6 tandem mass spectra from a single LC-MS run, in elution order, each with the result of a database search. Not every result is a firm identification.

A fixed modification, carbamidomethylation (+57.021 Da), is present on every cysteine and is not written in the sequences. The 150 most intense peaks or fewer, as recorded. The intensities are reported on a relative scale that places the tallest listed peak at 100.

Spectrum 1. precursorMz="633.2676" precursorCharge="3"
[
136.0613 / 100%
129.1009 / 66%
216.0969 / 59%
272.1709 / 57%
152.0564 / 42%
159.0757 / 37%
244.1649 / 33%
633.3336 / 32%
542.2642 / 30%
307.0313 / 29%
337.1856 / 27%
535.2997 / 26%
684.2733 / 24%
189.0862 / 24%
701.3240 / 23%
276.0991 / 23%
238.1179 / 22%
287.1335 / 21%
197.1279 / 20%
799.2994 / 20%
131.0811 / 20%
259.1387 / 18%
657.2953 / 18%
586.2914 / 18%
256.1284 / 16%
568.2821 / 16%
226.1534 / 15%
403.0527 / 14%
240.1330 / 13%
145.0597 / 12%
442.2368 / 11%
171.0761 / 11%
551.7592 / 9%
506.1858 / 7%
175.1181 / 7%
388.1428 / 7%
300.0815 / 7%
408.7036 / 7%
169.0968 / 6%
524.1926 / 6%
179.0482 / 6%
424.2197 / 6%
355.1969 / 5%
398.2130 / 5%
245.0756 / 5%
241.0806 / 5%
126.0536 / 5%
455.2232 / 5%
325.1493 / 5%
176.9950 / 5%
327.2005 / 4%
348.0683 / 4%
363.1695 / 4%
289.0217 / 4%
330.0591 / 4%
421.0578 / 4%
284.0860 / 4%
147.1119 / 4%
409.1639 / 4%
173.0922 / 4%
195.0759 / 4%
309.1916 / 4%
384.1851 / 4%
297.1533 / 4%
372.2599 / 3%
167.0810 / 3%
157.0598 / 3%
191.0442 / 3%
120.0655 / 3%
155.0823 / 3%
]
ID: SAGAPASVSGQDADGSTS[Phospho]PR
Certainty: 0.90
Could also be: SAGAPASVSGQDADGST[Phospho]SPR - 0.05
Ion assignments, taking the likeliest candidate:
131.0811,a2
159.0757,b2
175.1181,y1
216.0969,b3
238.1179,internal-PAS-H2O
240.1330,internal-APA
256.1284,internal-PAS
259.1387,a4
272.1709,y2
287.1335,b4
297.1533,internal-AGAP
355.1969,internal-PASV
384.1851,b5
388.1428,internal-SGQD
442.2368,y4-H3PO4
455.2232,b6
586.2914,y6-H3PO4
684.2733,y6
701.3240,y7-H3PO4
799.2994,y7

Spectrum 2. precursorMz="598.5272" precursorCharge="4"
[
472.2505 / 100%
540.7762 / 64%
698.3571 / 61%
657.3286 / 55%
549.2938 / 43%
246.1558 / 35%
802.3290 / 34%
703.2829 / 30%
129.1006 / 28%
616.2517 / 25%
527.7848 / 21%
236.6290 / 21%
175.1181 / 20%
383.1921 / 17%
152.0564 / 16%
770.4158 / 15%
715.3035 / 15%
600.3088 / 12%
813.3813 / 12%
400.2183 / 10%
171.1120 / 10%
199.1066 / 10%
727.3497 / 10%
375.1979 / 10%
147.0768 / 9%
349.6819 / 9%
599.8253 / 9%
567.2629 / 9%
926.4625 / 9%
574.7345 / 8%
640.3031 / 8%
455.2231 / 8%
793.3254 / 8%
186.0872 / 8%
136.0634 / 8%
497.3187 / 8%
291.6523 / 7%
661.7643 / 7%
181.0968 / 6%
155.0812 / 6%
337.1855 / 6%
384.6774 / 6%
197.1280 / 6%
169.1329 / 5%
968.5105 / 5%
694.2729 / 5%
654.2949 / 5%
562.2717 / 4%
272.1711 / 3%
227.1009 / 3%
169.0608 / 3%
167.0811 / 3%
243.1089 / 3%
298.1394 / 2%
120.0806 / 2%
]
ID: SS[Phospho]PVNNHHSPGQTPTLGQPEAR
Certainty: 0.35
Could also be: SSPVNNHHS[Phospho]PGQTPTLGQPEAR - 0.30; S[Phospho]SPVNNHHSPGQTPTLGQPEAR - 0.15
Ion assignments, taking the likeliest candidate:
155.0812,internal-PG
169.1329,internal-PV-CO
171.1120,internal-LG
175.1181,y1
181.0968,internal-TP-H2O
186.0872,internal-GQ
197.1280,internal-PV
199.1066,internal-TP
227.1009,internal-PE
236.6290,y4(2+)
246.1558,y2
291.6523,y5-H2O(2+)
298.1394,internal-PEA
375.1979,y3
400.2183,internal-TLGQ
455.2231,y4-NH3
472.2505,y4
562.2717,internal-PVNNH
600.3088,y5
640.3031,y6-NH3
657.3286,y6
661.7643,b12(2+)
703.2829,b13-H2O(2+)
770.4158,y7
802.3290,b15-H2O(2+)
968.5105,y9

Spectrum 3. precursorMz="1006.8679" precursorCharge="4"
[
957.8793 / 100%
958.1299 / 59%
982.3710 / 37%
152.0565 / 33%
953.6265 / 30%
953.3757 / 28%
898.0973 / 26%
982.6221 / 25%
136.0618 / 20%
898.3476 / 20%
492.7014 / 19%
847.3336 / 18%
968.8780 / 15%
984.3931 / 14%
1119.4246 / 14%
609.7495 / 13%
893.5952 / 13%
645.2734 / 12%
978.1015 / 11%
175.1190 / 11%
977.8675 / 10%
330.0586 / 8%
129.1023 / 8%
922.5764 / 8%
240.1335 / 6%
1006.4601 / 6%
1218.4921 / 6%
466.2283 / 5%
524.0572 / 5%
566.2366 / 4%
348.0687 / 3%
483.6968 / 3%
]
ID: [Gln->pyro-Glu]-QKPES[Phospho]DDDS[Phospho]DRENKGEDTEMQNDSFHSDSHMDR
Certainty: 0.85
Could also be: n/a
Ion assignments:
175.1190,y1
240.1335,b2
466.2283,b4
483.6968,y8-H2O(2+)
492.7014,y8(2+)
566.2366,y9(2+)
609.7495,y10(2+)
645.2734,y5
847.3336,y7
968.8780,y16(2+)
982.3710,p-H3PO4(4+)
982.6221,p-H3PO4(4+) iso1
984.3931,y8
1119.4246,y19(2+)
1218.4921,y10

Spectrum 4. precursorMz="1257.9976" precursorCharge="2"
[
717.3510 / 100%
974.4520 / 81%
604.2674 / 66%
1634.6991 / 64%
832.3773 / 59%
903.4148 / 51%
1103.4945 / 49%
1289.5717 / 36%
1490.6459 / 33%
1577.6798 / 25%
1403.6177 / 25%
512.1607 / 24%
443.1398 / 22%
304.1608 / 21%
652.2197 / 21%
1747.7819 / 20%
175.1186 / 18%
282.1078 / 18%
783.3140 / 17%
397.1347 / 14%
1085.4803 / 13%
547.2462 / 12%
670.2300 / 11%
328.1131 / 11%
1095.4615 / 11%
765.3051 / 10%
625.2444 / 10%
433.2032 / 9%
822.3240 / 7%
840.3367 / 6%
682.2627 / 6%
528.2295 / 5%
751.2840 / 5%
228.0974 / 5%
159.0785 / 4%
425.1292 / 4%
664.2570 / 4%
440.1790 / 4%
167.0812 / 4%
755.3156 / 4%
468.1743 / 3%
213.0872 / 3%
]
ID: SAS[Phospho]PDDDLGSSNWEAADLGNEER
Certainty: 0.95
Could also be: n/a
Ion assignments:
159.0785,b2
175.1186,y1
213.0872,internal-PD
228.0974,b3-H3PO4
304.1608,y2
328.1131,internal-PDD
433.2032,y3
440.1790,b5-H3PO4
443.1398,internal-PDDD
547.2462,y4
604.2674,y5
670.2300,b7-H3PO4
717.3510,y6
783.3140,b8-H3PO4
832.3773,y7
840.3367,b9-H3PO4
903.4148,y8
974.4520,y9
1085.4803,y10-H2O
1095.4615,y20(2+)
1103.4945,y10
1289.5717,y11
1403.6177,y12
1490.6459,y13
1577.6798,y14
1634.6991,y15
1747.7819,y16

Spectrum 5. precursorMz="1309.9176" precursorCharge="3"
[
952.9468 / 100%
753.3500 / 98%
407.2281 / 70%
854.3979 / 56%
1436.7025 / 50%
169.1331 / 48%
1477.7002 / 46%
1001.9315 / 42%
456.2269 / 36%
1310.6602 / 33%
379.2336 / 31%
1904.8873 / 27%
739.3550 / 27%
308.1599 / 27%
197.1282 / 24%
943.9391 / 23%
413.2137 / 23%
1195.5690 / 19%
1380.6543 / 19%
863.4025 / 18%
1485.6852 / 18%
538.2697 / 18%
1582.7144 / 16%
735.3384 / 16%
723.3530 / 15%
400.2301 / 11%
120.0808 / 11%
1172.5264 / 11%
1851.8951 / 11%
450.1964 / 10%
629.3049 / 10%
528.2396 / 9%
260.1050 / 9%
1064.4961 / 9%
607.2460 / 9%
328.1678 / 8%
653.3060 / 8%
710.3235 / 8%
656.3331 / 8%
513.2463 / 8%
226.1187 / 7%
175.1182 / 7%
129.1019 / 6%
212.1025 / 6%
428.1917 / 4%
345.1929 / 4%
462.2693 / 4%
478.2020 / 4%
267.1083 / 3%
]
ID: [Gln->pyro-Glu]-QVPVMQGTGMQGASIQGGSQPGGFS[Phospho]PGQNQVTPQDHEK
Certainty: 0.90
Could also be: n/a
Ion assignments:
120.0808,imm F
129.1019,y1-H2O
169.1331,internal-VP-CO
197.1282,internal-VP
212.1025,internal-PGG
226.1187,internal-QP
260.1050,internal-MQ
267.1083,internal-HE
308.1599,b3
328.1678,internal-PVM
379.2336,a4
407.2281,b4
413.2137,y3
456.2269,internal-PVMQ
478.2020,internal-PQDH
513.2463,internal-PVMQG
528.2396,y4
538.2697,b5
607.2460,internal-PQDHE
653.3060,y11-H2O(2+)
723.3530,b7
735.3384,y6-H2O
739.3550,y13(2+)
753.3500,y6
854.3979,y7
863.4025,b9-H2O
952.9468,y18-H3PO4(2+)
1001.9315,y18(2+)
1064.4961,y9-NH3
1195.5690,y10
1380.6543,y12
1477.7002,y13
1582.7144,y32-H3PO4(2+)
1904.8873,y18-H3PO4

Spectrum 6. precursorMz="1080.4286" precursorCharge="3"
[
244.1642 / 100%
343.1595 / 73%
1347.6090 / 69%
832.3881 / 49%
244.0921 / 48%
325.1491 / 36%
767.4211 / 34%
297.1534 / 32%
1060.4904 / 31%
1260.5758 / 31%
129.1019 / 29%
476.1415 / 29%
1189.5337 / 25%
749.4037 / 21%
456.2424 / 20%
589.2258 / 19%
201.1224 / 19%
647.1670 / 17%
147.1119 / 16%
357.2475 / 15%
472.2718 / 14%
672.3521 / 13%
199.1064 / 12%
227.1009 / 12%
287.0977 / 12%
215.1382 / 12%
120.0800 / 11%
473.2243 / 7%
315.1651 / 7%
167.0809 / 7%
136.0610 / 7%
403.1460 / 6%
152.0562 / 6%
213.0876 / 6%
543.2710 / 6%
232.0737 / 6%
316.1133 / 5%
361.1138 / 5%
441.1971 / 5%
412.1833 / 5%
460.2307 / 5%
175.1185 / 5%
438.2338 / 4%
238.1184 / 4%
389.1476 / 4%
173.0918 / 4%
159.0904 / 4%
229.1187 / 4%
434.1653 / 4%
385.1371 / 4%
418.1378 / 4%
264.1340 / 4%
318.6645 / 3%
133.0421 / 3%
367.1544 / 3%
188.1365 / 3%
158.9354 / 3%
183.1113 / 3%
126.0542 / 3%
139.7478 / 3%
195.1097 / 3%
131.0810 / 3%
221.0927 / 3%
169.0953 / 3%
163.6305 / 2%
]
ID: ENVISS[Phospho]S[Phospho]PEDSGMGNDISAEDICAEDIPK
Certainty: 0.40
Could also be: ENVISSS[Phospho]PEDS[Phospho]GMGNDISAEDICAEDIPK - 0.40; ENVISS[Phospho]SPEDS[Phospho]GMGNDISAEDICAEDIPK - 0.10
Ion assignments, taking the likeliest candidate:
129.1019,y1-H2O
133.0421,imm C(cam)
147.1119,y1
183.1113,internal-IS-H2O
199.1064,internal-PE-CO
201.1224,internal-IS
227.1009,internal-PE
229.1187,internal-DI
232.0737,internal-CA
244.0921,b2
244.1642,y2
287.0977,internal-GND
315.1651,a3
316.1133,internal-AED
325.1491,b3-H2O
343.1595,b3
357.2475,y3
361.1138,internal-CAE
389.1476,internal-DIC
403.1460,internal-SAED
418.1378,internal-MGND
438.2338,b4-H2O
456.2424,b4
472.2718,y4
476.1415,internal-CAED
543.2710,b5
672.3521,y6
832.3881,y7
1060.4904,y9
1189.5337,y10
1260.5758,y11
1347.6090,y12

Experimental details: Sample organism: Homo sapiens. Enzyme used for proteolysis: trypsin. Data were collected on Q Exactive Plus.